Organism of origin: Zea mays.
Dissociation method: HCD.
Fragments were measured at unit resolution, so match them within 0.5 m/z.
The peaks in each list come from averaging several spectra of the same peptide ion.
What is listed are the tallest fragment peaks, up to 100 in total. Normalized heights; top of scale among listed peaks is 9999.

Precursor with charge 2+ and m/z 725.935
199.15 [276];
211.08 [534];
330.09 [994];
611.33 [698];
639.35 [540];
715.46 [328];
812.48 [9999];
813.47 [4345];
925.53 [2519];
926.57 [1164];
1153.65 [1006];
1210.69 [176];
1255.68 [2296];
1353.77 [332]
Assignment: PVTDLLPIIASGVR (confidence 0.90)
Mods: none
Elemental formula: C66H115N17O19
Calculated monoisotopic mass: 1449.8555 Da
Share of listed intensity explained: 83%
Bonds covered: 5 of 13
Peaks accounted for: y7 = 715.46 | y8 = 812.48 | y9 = 925.53 | y11 = 1153.65 | y13 = 1353.77 | b6 = 639.35 | a6 = 611.33 | y8+i = 813.47 | y9+i = 926.57